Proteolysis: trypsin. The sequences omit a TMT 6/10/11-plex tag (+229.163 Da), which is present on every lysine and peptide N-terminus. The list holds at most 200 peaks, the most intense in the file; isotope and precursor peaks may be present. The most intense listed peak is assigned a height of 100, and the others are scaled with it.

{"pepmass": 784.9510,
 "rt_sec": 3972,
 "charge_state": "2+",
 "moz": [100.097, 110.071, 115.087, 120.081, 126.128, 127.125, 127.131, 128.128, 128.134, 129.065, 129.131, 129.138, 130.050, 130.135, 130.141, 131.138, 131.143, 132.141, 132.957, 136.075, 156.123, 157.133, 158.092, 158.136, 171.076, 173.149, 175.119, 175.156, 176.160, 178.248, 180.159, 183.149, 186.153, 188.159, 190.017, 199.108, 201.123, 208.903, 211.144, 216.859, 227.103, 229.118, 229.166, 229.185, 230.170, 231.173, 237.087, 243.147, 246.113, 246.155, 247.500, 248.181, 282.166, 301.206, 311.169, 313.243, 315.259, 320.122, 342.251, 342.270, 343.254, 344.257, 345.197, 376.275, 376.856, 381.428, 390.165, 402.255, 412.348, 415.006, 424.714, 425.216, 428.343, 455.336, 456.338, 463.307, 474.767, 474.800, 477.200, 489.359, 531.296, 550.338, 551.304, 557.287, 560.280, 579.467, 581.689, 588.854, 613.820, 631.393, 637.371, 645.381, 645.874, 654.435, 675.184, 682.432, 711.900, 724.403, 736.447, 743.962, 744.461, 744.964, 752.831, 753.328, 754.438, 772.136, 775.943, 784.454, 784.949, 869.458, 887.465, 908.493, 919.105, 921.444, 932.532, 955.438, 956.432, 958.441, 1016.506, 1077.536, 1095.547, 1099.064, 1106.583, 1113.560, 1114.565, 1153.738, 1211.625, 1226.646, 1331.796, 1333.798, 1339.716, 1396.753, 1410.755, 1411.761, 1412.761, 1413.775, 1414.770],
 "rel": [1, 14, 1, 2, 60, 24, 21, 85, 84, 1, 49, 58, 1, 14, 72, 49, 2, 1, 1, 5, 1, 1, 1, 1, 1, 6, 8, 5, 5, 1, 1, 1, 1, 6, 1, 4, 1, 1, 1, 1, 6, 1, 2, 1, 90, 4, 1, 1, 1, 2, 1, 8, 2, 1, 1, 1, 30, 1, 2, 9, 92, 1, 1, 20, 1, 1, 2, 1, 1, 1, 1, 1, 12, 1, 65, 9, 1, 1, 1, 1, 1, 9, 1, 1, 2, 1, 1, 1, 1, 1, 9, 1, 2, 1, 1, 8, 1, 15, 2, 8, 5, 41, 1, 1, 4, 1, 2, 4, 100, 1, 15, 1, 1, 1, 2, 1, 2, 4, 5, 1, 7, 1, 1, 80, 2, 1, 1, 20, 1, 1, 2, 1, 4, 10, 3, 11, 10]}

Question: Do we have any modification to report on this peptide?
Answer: Negative.

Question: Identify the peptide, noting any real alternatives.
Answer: IIPEYSSSSK, near certain, 99%

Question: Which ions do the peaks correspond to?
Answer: 376.275 y1, 463.307 y2, 550.338 y3, 637.371 y4, 724.403 y5, 887.465 y6, 1016.506 y7, 1113.560 y8, 557.287 y8++, 1226.646 y9, 613.820 y9++, 343.254 b1, 456.338 b2, 682.432 b4, 932.532 b6, 1106.583 b8, 869.458 y6-H2O, 1095.547 y8-H2O, 315.259 a1, 428.343 a2, 654.435 a4, 775.943 parent-H2O++, 784.949 parent++, 183.149 int(IP-CO), 199.108 int(PE-CO), 211.144 int(IP), 227.103 int(PE), 390.165 int(PEY), 477.200 int(PEYS), 136.075 imm Y, 230.170 intact tag, 126.128 tag reporter, 127.125 tag reporter, 127.131 tag reporter, 128.128 tag reporter, 128.134 tag reporter, 129.131 tag reporter, 129.138 tag reporter, 130.135 tag reporter, 130.141 tag reporter, 131.138 tag reporter, 131.143 tag reporter, 132.141 tag reporter isotope, 231.173 intact tag isotope, 344.257 b1 isotope, 1114.565 y8 isotope